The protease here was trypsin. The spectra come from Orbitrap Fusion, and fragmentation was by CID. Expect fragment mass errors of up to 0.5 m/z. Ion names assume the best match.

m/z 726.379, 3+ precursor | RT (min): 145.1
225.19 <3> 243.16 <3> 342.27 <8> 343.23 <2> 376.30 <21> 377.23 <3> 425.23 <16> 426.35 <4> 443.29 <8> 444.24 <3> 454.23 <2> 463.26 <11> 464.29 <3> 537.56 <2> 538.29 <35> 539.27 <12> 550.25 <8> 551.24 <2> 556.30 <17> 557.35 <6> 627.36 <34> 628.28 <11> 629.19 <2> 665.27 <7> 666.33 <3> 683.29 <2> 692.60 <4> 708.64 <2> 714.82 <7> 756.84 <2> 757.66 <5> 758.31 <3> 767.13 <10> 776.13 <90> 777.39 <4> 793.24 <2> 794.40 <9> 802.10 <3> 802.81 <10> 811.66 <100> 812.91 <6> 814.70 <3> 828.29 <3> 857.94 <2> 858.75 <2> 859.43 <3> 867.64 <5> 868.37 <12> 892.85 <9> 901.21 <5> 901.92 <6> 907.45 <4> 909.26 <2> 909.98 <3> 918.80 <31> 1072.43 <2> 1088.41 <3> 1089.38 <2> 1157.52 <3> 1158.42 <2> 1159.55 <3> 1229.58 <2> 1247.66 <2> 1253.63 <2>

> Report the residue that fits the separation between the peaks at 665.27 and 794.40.
A residue mass of 129.04, that of glutamate (E), matches the observed gap of 129.13.

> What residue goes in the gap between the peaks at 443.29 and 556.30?
For a gap of 113.01, the match is leucine or isoleucine (L/I), with residue mass 113.08.

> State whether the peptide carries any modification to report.
Yes. To report: acetylation on the N-terminus, carbamidomethylation on C9 and a TMT 6/10/11-plex tag on K18.

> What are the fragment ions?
[(376.30, "y1 +K(+229.16)"), (463.26, "y2 +S"), (550.25, "y3 +S"), (665.27, "y4 +D"), (794.40, "y5 +E"), (907.45, "y6 +L"), (776.13, "y12^2+"), (811.66, "y13^2+ +A"), (868.37, "y14^2+ +I"), (918.80, "y15^2+ +T"), (243.16, "b2 +(+42.01)-SL"), (342.27, "b3 +V"), (443.29, "b4 +T"), (556.30, "b5 +I"), (627.36, "b6 +A"), (756.84, "b14^2+"), (857.94, "b16^2+ +DS"), (777.39, "y5-NH3"), (767.13, "y12-H2O^2+"), (225.19, "b2-H2O"), (425.23, "b4-H2O"), (538.29, "b5-H2O"), (802.81, "y13-NH3^2+ or y13-H2O^2+"), (892.85, "b17-H2O^2+ or b17-NH3^2+"), (377.23, "y1 M+1"), (426.35, "b4-H2O M+1"), (444.24, "b4 M+1"), (464.29, "y2 M+1"), (539.27, "b5-H2O M+1"), (551.24, "y3 M+1"), (557.35, "b5 M+1"), (628.28, "b6 M+1"), (666.33, "y4 M+1")]

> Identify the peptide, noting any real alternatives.
(+42.01)-SLVTIAPEC(+57.02)ASVLEDSSK(+229.16) (confidence 0.99)

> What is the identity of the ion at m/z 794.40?
Identity of m/z 794.40: y5 - the last 5 residues (EDSSK), charge 1+.

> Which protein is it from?
Twinfilin (PAPYR_4858, A0ABQ8UPP7), residues 2 to 19.

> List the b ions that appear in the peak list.
b2, b3, b4, b5, b6, b14 and b16.